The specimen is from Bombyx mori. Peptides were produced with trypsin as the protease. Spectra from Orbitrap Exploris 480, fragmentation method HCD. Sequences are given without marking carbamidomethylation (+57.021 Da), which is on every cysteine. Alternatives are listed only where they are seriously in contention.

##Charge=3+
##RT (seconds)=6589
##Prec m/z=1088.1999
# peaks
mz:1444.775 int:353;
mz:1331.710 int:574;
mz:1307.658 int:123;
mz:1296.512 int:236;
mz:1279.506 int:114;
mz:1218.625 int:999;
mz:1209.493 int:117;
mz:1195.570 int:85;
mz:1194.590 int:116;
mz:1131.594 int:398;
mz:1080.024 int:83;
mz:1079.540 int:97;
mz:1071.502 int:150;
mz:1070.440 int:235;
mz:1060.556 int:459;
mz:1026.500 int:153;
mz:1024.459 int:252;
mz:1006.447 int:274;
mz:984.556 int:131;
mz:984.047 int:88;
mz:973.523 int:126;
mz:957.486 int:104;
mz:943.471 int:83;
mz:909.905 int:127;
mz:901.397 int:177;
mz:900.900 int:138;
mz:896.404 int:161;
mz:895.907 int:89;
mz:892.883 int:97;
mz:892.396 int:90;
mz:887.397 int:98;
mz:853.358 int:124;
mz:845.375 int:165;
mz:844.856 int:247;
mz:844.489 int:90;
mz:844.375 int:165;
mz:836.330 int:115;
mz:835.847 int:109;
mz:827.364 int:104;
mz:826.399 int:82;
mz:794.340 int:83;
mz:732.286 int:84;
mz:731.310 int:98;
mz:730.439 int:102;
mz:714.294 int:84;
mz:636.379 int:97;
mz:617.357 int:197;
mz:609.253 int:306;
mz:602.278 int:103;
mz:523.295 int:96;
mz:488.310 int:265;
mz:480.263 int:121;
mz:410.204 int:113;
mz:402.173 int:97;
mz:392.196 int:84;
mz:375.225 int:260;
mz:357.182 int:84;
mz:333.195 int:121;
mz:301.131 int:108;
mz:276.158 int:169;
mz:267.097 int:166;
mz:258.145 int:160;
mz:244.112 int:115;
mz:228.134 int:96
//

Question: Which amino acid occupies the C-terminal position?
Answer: Lysine, written K.

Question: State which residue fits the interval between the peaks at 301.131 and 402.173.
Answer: Here the gap is 101.042, a match for threonine (T) with its residue mass of 101.048.

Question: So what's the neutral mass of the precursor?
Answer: It is 3261.578 Da, since (m/z − 1.00728) × 3 gives that value.

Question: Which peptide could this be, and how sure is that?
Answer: WGGTYDMNFHSPPNTLLISASENIEIVEK (0.99)

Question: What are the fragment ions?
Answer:
y11: 1218.625
y12: 1331.710
y9: 1060.556
y10: 1131.594
y13: 1444.775
y4: 488.310
y3: 375.225
b15-NH3++: 844.856
b11: 1296.512
y5: 617.357
b16-NH3++: 901.397
y2: 276.158
y2-H2O: 258.145
b16-H2O++: 900.900
y18++ isotope: 984.556
b16++: 909.905
y8: 973.523
b15++: 853.358
b10: 1209.493
b2: 244.112
b11-NH3: 1279.506
int(PPNT): 410.204
b3: 301.131
y6: 730.439
b4: 402.173
int(NI): 228.134
y7: 844.489
y18++: 984.047

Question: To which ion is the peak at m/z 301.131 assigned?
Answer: That peak, m/z 301.131, is b3: the first 3 residues (WGG), charge 1+.

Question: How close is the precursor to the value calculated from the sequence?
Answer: The error is +3.9 ppm, given a calculated m/z of 1088.1957.